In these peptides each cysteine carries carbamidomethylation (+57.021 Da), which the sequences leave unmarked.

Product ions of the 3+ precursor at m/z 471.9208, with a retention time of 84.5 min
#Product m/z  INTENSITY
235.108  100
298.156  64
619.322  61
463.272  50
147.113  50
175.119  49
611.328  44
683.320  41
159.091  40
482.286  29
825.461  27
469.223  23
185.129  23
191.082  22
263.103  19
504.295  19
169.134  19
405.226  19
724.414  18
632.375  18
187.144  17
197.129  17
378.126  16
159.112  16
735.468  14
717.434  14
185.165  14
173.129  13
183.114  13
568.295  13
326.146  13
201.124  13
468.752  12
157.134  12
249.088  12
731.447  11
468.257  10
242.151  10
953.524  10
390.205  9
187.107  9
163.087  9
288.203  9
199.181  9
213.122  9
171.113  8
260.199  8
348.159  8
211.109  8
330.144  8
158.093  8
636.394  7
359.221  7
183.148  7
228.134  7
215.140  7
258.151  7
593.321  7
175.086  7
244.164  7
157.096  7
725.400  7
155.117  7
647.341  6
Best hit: M(+15.99)TVLQTLEGHLR, 99%
Modifications: oxidation on M1; Calculated mass: 1412.7446 Da; Precursor error: -2.8 ppm; Intensity explained: 21%; From protein: Band 7 domain-containing protein (A0A8R2DNE4); Position in protein: 101-112; Protein's organism: Bombyx mori; Measured neutral mass: 1412.741 Da; Order not shown by the fragments: M1-T2, G9-H10
Explained peaks: 158.093: y1-NH3; 175.119: y1; 249.088: b2; 288.203: y2; 330.144: b3-H2O; 348.159: b3; 468.257: y8-H2O^2; 468.752: y8-NH3^2; 482.286: y4; 593.321: y5-H2O; 611.328: y5; 724.414: y6; 825.461: y7; 953.524: y8

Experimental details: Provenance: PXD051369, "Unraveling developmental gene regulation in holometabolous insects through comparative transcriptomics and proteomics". The biological source of the sample is Bombyx mori. The sample: material: whole animal; time: pupa, day 3 post-pupation; stage: pupa. Digestion of the proteins employed trypsin. Instrument and fragmentation method: Orbitrap Exploris 480, HCD.